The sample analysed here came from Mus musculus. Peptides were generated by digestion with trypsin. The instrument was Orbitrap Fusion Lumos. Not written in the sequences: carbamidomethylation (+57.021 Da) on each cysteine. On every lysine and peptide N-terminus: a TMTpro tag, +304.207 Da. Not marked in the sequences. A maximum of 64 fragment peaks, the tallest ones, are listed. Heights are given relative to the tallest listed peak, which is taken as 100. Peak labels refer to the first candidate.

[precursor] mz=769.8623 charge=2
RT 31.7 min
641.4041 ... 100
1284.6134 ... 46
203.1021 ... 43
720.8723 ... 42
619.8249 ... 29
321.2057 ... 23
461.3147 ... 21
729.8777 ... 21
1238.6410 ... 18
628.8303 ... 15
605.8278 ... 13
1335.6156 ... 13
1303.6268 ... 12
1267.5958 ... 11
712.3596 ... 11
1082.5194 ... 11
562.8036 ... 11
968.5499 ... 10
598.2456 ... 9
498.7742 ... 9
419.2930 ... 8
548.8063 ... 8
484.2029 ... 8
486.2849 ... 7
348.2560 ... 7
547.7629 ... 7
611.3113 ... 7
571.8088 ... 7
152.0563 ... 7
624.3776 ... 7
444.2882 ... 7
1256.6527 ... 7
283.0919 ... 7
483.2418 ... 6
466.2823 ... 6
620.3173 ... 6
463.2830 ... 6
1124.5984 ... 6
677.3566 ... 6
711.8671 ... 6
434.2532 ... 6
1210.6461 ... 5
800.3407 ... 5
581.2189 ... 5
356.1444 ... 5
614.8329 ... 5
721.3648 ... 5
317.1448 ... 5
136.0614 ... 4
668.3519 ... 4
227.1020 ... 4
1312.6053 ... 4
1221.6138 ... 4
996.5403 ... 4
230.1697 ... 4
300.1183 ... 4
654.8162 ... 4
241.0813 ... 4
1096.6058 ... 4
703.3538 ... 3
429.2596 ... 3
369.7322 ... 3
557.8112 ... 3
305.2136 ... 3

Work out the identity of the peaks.
b3-H3PO4 = 641.4041, y2 = 203.1021, precursor-H3PO4++ = 720.8723, b8-H3PO4++ = 619.8249, b1 = 461.3147, b8-H3PO4 = 1238.6410, b7-H3PO4++ = 562.8036, int. PEEQN = 598.2456, b6-H3PO4++ = 498.7742, int. PEEQ = 484.2029, b6++ = 547.7629, b5++ = 483.2418, b7-H3PO4 = 1124.5984, b5-H3PO4++ = 434.2532, y7 = 800.3407, int. PEE = 356.1444, b3-H2O = 721.3648, y3 = 317.1448, b9-H3PO4++ = 668.3519, int. PE = 227.1020, b6-H3PO4 = 996.5403, y3-NH3 = 300.1183, intact tag = 305.2136

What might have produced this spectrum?
RPT(ph)PEEQNPS (high, 99%)

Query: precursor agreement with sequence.
From the calculated m/z, 769.8622, an error of +0.1 ppm follows.

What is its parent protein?
Interleukin-17 receptor A (Il17ra, Q60943), residues 855 to 864.

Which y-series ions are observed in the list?
y2, y3 and y7.